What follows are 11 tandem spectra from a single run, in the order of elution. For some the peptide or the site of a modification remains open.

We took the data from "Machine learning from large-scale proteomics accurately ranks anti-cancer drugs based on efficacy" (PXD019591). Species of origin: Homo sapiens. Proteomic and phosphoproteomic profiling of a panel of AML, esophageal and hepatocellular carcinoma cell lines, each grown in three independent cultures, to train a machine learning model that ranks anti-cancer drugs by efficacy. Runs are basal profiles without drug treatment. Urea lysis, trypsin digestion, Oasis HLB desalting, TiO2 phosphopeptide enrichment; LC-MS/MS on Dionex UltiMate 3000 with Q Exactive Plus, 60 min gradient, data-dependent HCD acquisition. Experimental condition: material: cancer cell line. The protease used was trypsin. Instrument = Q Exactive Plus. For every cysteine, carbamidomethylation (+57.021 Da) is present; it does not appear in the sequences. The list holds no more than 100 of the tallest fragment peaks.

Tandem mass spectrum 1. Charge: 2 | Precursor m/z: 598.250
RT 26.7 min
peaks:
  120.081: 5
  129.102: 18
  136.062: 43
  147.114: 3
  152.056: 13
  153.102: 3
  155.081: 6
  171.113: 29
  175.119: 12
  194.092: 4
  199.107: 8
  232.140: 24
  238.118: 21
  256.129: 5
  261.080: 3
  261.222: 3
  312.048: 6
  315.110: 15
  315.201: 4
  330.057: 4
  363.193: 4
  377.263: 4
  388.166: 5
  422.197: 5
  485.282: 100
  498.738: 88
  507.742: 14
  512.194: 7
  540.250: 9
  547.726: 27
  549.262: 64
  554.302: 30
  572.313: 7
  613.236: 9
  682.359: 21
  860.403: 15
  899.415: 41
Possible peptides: {"TPGCQS[Phospho]PGVGR": 0.99}
Modifications: phosphorylation on S6 | Formula: C44H75N16O19PS | Intensity explained: 74% | Observed mass: 1194.485 Da
Fragment assignments: [(155.081, "PG internal"), (171.113, "a2"), (175.119, "y1"), (199.107, "b2"), (232.140, "y2"), (238.118, "b3-H2O"), (256.129, "b3"), (315.110, "PGC internal"), (485.282, "y5"), (498.738, "y10-H3PO4++"), (547.726, "y10++"), (549.262, "p-H3PO4++"), (554.302, "y6-H3PO4"), (613.236, "b6-H3PO4"), (682.359, "y7-H3PO4"), (899.415, "y9-H3PO4")]

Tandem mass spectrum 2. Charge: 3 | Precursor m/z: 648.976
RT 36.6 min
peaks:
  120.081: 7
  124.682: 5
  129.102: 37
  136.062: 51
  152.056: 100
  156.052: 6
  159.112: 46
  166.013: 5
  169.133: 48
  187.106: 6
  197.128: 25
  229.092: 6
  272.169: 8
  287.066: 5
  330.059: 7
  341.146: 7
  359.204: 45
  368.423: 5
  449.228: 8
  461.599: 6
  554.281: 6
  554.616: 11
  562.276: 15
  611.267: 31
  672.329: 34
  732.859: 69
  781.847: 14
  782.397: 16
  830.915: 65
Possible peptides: {"SVPVNNLPERS[Phospho]PTDSPR": 0.98}
Modifications: phosphorylation on S11 | Formula: C78H130N25O31P | Intensity explained: 63% | Observed mass: 1943.906 Da
Fragment assignments: [(159.112, "a2"), (169.133, "VP-CO internal"), (187.106, "b2"), (197.128, "VP internal"), (229.092, "NN internal"), (272.169, "y2"), (359.204, "y3"), (449.228, "y8-H3PO4++"), (562.276, "y10-H3PO4++"), (611.267, "y10++"), (672.329, "y6"), (732.859, "y13-H3PO4++"), (781.847, "y13++"), (782.397, "y14-H3PO4++"), (830.915, "y15-H3PO4++")]

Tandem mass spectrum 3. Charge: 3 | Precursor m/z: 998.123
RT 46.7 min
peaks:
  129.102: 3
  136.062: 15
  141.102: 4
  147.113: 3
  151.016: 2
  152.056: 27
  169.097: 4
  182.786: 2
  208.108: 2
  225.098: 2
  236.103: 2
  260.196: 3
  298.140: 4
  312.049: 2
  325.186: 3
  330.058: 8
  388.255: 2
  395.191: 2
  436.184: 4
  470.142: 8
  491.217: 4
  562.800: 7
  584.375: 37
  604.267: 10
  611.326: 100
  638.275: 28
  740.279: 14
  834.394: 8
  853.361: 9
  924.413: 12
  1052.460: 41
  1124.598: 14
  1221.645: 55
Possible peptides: {"SHVEDGDIAGAPASS[Phospho]PEAPPAEQDPVQLK": 0.70, "SHVEDGDIAGAPAS[Phospho]SPEAPPAEQDPVQLK": 0.15}
Positional isomers that this scan does not fully resolve.
Observed mass: 2991.347 Da
Fragment assignments (first sequence): [(129.102, "y1-H2O"), (141.102, "AP-CO internal"), (147.113, "y1"), (169.097, "AP internal"), (225.098, "b2"), (260.196, "y2"), (298.140, "PEA internal"), (325.186, "PVQ internal"), (388.255, "y3"), (395.191, "PEAP internal"), (491.217, "b10++"), (562.800, "y10++"), (584.375, "y5"), (611.326, "y11++"), (638.275, "PPAEQD internal"), (740.279, "b7"), (853.361, "b8"), (924.413, "b9"), (1052.460, "b11"), (1124.598, "y10"), (1221.645, "y11")]

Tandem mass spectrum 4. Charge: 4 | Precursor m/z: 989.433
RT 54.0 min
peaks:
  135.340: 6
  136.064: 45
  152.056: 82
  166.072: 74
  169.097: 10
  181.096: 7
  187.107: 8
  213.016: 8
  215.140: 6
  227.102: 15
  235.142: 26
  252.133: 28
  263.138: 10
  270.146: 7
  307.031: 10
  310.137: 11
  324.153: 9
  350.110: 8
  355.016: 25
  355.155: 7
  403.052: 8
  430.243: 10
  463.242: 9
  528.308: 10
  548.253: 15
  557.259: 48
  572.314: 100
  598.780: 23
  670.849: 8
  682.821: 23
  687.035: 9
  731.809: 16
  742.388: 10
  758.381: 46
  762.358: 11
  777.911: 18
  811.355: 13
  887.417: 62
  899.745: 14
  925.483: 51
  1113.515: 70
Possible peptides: {"YVEPPEM[Oxidation]IGPM[Oxidation]RPEQFSDEVEPAT[Phospho]PEEGEPATQR": 0.60, "another sequence or form": 0.40}
Observed mass: 3953.703 Da
Fragment assignments: [(169.097, "PA internal"), (227.102, "EP internal"), (235.142, "a2"), (252.133, "PAT-H2O internal"), (263.138, "b2"), (270.146, "PAT internal"), (324.153, "EPP internal"), (350.110, "PAT[Phospho] internal"), (548.253, "y10-H2O++"), (557.259, "y10++"), (572.314, "y5"), (598.780, "y11-H3PO4++"), (682.821, "y13-H3PO4++"), (731.809, "y13++"), (758.381, "y7"), (887.417, "y8"), (1113.515, "y10")]

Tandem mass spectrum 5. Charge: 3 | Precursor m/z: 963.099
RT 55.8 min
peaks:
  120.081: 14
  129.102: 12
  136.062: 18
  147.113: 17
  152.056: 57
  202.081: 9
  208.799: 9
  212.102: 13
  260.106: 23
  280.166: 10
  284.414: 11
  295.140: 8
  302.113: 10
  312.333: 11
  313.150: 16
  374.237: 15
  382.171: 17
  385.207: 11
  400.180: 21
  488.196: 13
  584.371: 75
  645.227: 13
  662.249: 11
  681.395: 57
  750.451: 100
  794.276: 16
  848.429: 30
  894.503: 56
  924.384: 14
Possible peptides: {"MQNNSSPSISPNTSFTSDGSPS[Phospho]PLGGIK": 0.90}
Modifications: phosphorylation on S22 | Formula: C117H188N33O48PS | Intensity explained: 67% | Observed mass: 2886.275 Da
Fragment assignments: [(120.081, "immonium F"), (129.102, "y1-H2O"), (147.113, "y1"), (202.081, "NS internal"), (212.102, "PN internal"), (260.106, "b2"), (295.140, "PNT-H2O internal"), (313.150, "PNT internal"), (374.237, "y4"), (385.207, "SPSI internal"), (400.180, "SPNT internal"), (488.196, "b4"), (584.371, "y6"), (645.227, "b6-NH3"), (662.249, "b6"), (750.451, "y8-H3PO4"), (848.429, "y8"), (894.503, "y10-H3PO4")]

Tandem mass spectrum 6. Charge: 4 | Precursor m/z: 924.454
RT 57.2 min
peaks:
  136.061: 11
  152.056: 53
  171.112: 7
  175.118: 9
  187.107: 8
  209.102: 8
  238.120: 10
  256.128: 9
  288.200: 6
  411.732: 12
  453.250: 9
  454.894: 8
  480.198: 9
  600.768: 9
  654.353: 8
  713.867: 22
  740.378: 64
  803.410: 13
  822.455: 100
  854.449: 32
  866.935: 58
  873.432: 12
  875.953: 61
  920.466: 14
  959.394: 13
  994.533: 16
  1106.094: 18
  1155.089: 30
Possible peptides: {"AHSS[Phospho]PASLQLGAVSPGTLTPTGVVSGPAAT[Phospho]PTAQHLR": 0.25, "AHSS[Phospho]PASLQLGAVSPGTLTPTGVVS[Phospho]GPAATPTAQHLR": 0.20, "AHS[Phospho]SPASLQLGAVSPGTLTPTGVVSGPAAT[Phospho]PTAQHLR": 0.10, "AHS[Phospho]SPASLQLGAVSPGTLTPTGVVS[Phospho]GPAATPTAQHLR": 0.05, "another sequence or form": 0.40}
Positional isomers that this scan does not fully resolve.
Observed mass: 3693.787 Da
Fragment assignments (first sequence): [(175.118, "y1"), (209.102, "b2"), (238.120, "PAS-H2O internal"), (256.128, "PAS internal"), (288.200, "y2"), (411.732, "y7++"), (453.250, "y8-H3PO4++"), (480.198, "b9++"), (600.768, "b12++"), (822.455, "y7"), (920.466, "y18++"), (959.394, "b9"), (1106.094, "b24-H3PO4++"), (1155.089, "b24++")]

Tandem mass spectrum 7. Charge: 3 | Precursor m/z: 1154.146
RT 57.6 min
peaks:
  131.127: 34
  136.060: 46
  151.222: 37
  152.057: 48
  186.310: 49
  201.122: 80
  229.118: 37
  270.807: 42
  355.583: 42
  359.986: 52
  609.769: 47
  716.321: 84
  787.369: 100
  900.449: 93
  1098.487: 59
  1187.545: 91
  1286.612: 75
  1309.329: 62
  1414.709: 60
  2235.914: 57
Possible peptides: {"DISEGGES[Phospho]PVVQS[Phospho]DEEEVQVDTALATSHTDR": 0.35, "DIS[Phospho]EGGES[Phospho]PVVQSDEEEVQVDTALATSHTDR": 0.20, "DIS[Phospho]EGGESPVVQS[Phospho]DEEEVQVDTALATSHTDR": 0.05, "another sequence or form": 0.40}
Positional isomers that this scan does not fully resolve.
Observed mass: 3459.416 Da
Fragment assignments (first sequence): [(201.122, "a2"), (229.118, "b2"), (716.321, "y6"), (787.369, "y7"), (900.449, "y8"), (1187.545, "y11"), (1286.612, "y12"), (1414.709, "y13")]

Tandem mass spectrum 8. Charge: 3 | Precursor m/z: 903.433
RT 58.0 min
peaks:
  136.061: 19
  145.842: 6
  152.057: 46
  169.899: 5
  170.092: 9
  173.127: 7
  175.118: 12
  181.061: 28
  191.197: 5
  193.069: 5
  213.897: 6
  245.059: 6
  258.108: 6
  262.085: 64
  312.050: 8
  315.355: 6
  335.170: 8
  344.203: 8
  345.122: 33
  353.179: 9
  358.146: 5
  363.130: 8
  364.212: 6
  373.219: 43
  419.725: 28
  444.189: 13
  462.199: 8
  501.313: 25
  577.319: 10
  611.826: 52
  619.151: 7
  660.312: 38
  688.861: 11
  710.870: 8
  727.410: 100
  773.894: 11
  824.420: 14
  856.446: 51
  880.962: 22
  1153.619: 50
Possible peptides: {"NM[Oxidation]TVEQLLTGSPTS[Phospho]PTVEPEKPTR": 0.80, "NM[Oxidation]TVEQLLTGS[Phospho]PTSPTVEPEKPTR": 0.05, "another sequence or form": 0.15}
Positional isomers that this scan does not fully resolve.
Observed mass: 2707.277 Da
Fragment assignments (first sequence): [(175.118, "y1"), (245.059, "b2-NH3"), (258.108, "EQ internal"), (262.085, "b2"), (345.122, "b3-H2O"), (363.130, "b3"), (364.212, "y6++"), (373.219, "y3"), (419.725, "y7-H2O++"), (444.189, "b4-H2O"), (462.199, "b4"), (501.313, "y4"), (577.319, "y10++"), (611.826, "y11-H3PO4++"), (710.870, "y13-H3PO4++"), (727.410, "y6"), (856.446, "y7"), (1153.619, "y10")]

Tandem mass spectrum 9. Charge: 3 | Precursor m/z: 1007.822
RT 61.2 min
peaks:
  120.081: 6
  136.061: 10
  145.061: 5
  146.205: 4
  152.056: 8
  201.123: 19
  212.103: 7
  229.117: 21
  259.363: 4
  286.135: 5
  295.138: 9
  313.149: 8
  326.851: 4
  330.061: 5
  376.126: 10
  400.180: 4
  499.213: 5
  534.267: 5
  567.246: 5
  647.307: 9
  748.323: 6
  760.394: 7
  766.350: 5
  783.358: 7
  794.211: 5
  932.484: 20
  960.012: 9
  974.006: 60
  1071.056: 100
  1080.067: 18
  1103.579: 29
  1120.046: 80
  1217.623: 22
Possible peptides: {"DLGNPNTAPPT[Phospho]PELHGINPVFLSSNPSR": 0.90}
Modifications: phosphorylation on T11 | Formula: C129H202N37O45P | Intensity explained: 82% | Observed mass: 3020.444 Da
Fragment assignments: [(120.081, "immonium F"), (201.123, "a2"), (212.103, "NP internal"), (229.117, "b2"), (286.135, "b3"), (295.138, "PNT-H2O internal"), (313.149, "PNT internal"), (376.126, "PPT[Phospho] internal"), (400.180, "b4"), (534.267, "PELHG internal"), (647.307, "y6"), (760.394, "y7"), (783.358, "b8"), (932.484, "y17++"), (974.006, "y18-H3PO4++"), (1071.056, "y20-H3PO4++"), (1103.579, "y10"), (1120.046, "y20++"), (1217.623, "y11")]

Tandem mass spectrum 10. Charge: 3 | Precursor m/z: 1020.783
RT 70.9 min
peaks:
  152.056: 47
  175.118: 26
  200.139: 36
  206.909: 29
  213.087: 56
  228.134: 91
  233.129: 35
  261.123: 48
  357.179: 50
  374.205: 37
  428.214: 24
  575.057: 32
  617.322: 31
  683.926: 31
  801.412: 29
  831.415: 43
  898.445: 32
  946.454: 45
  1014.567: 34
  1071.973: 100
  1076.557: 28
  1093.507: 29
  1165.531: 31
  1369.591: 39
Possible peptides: {"NLEAPYIPDVSS[Phospho]PSDTSNFDVDDDVLR": 0.35, "NLEAPYIPDVSSPSDTS[Phospho]NFDVDDDVLR": 0.20, "NLEAPYIPDVSSPSDT[Phospho]SNFDVDDDVLR": 0.10, "NLEAPYIPDVS[Phospho]SPSDTSNFDVDDDVLR": 0.10, "another sequence or form": 0.25}
Positional isomers that this scan does not fully resolve.
Observed mass: 3059.327 Da
Fragment assignments (first sequence): [(175.118, "y1"), (200.139, "a2"), (213.087, "PD internal"), (228.134, "b2"), (233.129, "PY-CO internal"), (261.123, "PY internal"), (357.179, "b3"), (374.205, "PYI internal"), (428.214, "b4"), (617.322, "y5"), (801.412, "b7"), (831.415, "y7"), (946.454, "y8"), (1093.507, "y9")]

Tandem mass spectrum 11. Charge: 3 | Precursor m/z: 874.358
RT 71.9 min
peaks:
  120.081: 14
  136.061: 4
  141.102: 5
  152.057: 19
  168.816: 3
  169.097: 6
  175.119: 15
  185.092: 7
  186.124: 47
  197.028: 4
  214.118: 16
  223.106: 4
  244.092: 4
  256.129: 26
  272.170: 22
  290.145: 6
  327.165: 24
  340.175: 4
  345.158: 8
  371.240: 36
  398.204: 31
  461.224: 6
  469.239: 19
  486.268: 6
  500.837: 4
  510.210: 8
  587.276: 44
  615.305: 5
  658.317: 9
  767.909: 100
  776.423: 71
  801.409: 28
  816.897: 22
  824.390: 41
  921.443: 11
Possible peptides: {"NVMSAFGLTDDQVS[Phospho]GPPS[Phospho]APAEDR": 0.50, "NVMS[Phospho]AFGLTDDQVSGPPS[Phospho]APAEDR": 0.30, "NVMSAFGLT[Phospho]DDQVSGPPS[Phospho]APAEDR": 0.10}
Positional isomers that this scan does not fully resolve.
Observed mass: 2620.052 Da
Fragment assignments (first sequence): [(120.081, "immonium F"), (175.119, "y1"), (186.124, "a2"), (214.118, "b2"), (290.145, "y2"), (345.158, "b3"), (461.224, "y9-H3PO4++"), (510.210, "y9++"), (587.276, "y5"), (658.317, "y6"), (824.390, "y8-H3PO4"), (921.443, "b9")]